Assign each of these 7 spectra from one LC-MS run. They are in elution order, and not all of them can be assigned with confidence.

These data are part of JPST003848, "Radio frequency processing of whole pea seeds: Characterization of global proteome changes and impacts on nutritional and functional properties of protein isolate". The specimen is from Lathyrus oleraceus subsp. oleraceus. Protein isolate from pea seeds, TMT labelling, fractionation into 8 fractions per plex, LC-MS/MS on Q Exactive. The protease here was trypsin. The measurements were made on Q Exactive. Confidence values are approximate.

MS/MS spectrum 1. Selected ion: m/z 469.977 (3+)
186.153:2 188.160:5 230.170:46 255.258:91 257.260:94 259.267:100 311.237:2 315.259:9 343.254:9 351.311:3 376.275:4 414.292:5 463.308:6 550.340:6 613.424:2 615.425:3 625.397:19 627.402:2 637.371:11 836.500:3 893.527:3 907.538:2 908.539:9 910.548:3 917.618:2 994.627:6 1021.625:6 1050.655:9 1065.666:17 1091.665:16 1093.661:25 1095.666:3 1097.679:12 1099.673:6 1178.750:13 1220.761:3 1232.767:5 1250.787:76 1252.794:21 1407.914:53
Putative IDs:
  (+229.16)-LAK(+229.16)SSSK(+229.16) (0.90)
Peak assignments: whole tag = 230.170 | a1 = 315.259 | b1 = 343.254 | y1 = 376.275 | b2 = 414.292 | y2 = 463.308 | y3 = 550.340 | y4 = 637.371 | y5 = 994.627 | y6 = 1065.666 | prec = 1407.914

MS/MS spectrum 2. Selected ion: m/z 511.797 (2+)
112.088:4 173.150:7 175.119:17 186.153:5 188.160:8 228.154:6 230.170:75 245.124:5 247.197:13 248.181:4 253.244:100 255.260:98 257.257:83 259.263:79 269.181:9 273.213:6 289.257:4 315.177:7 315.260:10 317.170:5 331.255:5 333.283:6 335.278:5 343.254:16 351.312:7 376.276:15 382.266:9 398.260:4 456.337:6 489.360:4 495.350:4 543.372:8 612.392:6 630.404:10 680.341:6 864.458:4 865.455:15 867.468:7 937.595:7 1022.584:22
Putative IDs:
  (+229.16)-ILSSMSR (0.90)
Peak assignments: imm R-NH3 = 112.088 | y1 = 175.119 | whole tag = 230.170 | y2-NH3 = 245.124 | a1 = 315.260 | b1 = 343.254 | b2 = 456.337 | b3 = 543.372 | b4-H2O = 612.392 | b4 = 630.404 | y6 = 680.341 | prec = 1022.584

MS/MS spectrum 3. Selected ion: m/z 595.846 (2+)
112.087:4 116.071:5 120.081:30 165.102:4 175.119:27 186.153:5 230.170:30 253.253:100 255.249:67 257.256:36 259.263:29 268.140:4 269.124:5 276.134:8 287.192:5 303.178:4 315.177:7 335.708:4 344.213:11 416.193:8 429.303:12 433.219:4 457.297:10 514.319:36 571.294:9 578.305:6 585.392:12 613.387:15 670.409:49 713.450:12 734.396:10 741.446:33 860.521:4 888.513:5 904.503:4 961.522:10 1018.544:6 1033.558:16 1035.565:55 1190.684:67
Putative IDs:
  (+229.16)-GGLGVGAFQR (0.99)
Peak assignments: imm R-NH3 = 112.087 | imm F = 120.081 | y1 = 175.119 | whole tag = 230.170 | int GAF = 276.134 | b1 = 287.192 | y2 = 303.178 | b2 = 344.213 | a3 = 429.303 | y3-NH3 = 433.219 | b3 = 457.297 | b4 = 514.319 | y5 = 578.305 | a5 = 585.392 | b5 = 613.387 | b6 = 670.409 | a7 = 713.450 | y7 = 734.396 | b7 = 741.446 | a8 = 860.521 | b8 = 888.513 | y9 = 904.503 | prec = 1190.684

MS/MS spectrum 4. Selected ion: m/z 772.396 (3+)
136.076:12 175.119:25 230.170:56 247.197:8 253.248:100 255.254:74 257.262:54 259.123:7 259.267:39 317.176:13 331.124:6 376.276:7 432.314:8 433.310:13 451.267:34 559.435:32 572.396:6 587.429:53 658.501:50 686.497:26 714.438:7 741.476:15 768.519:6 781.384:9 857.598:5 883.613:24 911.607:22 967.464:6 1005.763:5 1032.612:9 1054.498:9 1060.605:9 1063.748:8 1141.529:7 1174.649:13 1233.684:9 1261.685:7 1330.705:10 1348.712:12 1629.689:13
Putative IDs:
  [+229.1629]-K[+229.1629]VPQC[+45.9877]NSSWTNDYIR (0.90)
Peak assignments: imm Y = 136.076 | y1 = 175.119 | whole tag = 230.170 | int TND = 331.124 | y3 = 451.267 | a1 = 559.435 | b1 = 587.429 | a2 = 658.501 | b2 = 686.497 | y6 = 781.384 | a4 = 883.613 | b4 = 911.607 | y7 = 967.464 | a5 = 1032.612 | y8 = 1054.498 | b5 = 1060.605 | y9 = 1141.529 | b6 = 1174.649 | a7 = 1233.684 | b7 = 1261.685 | b8-H2O = 1330.705 | b8 = 1348.712 | y13 = 1629.689

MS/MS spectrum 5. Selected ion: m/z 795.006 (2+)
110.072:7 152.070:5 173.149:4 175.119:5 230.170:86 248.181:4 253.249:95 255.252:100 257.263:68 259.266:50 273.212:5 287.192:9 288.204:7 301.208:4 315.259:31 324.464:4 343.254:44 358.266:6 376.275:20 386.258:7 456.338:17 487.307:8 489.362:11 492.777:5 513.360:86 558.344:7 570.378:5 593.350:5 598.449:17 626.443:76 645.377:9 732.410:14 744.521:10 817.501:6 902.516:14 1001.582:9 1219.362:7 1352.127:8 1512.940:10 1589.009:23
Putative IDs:
  (+229.16)-GVTASSIGVVLK(+229.16) (0.90)
Peak assignments: whole tag = 230.170 | b1 = 287.192 | a2 = 358.266 | y1 = 376.275 | b2 = 386.258 | b3 = 487.307 | y2 = 489.362 | b4 = 558.344 | b5 = 645.377 | b6 = 732.410 | y5 = 744.521 | b8 = 902.516 | b9 = 1001.582 | prec = 1589.009

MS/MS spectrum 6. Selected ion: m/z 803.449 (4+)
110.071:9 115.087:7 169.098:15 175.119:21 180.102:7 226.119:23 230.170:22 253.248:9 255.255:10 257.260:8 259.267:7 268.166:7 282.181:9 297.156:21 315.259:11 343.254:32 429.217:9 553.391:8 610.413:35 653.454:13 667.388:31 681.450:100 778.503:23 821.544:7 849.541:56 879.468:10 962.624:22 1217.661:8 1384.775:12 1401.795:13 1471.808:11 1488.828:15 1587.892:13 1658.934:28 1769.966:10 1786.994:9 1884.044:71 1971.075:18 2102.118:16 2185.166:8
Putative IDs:
  (+229.16)-LPLGAPALM(+15.99)MSPQAVSPGLVRPDLLHER (0.55)
  (+229.16)-LPLGAPALMM(+15.99)SPQAVSPGLVRPDLLHER (0.40)
Peak assignments for the first candidate: imm H = 110.071 | int AP = 169.098 | y1 = 175.119 | int PQ = 226.119 | whole tag = 230.170 | int PLG = 268.166 | int PAL = 282.181 | int PQA = 297.156 | a1 = 315.259 | b1 = 343.254 | int PALM(+15.99) = 429.217 | b3 = 553.391 | b4 = 610.413 | a5 = 653.454 | y5 = 667.388 | b5 = 681.450 | b6 = 778.503 | a7 = 821.544 | b7 = 849.541 | y7 = 879.468 | b8 = 962.624 | y12-NH3 = 1384.775 | y12 = 1401.795 | y13-NH3 = 1471.808 | y13 = 1488.828 | y14 = 1587.892 | y15 = 1658.934 | y16-NH3 = 1769.966 | y16 = 1786.994 | y17 = 1884.044 | y18 = 1971.075 | y19 = 2102.118 | y20-CH4SO = 2185.166

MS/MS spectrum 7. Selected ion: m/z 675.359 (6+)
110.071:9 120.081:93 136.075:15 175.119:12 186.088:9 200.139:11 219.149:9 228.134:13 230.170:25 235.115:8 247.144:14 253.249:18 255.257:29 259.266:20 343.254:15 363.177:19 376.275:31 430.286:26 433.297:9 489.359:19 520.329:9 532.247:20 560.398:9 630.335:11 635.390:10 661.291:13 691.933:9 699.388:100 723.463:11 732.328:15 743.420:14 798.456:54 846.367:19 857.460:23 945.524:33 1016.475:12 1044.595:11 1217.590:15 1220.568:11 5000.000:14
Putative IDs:
  (+229.16)-LSPGDVFVIPAGHPVAINASSDLNLIGFGINAENNER (0.90)
Peak assignments: imm H = 110.071 | imm F = 120.081 | y1 = 175.119 | int NA = 186.088 | int IN-CO = 200.139 | int VF-CO = 219.149 | int IN = 228.134 | whole tag = 230.170 | int VF = 247.144 | b1 = 343.254 | int PAGH = 363.177 | b2 = 430.286 | y4 = 532.247 | y5 = 661.291 | b5 = 699.388 | y6 = 732.328 | b6 = 798.456 | y7 = 846.367 | b7 = 945.524 | y9 = 1016.475 | b8 = 1044.595 | y11 = 1220.568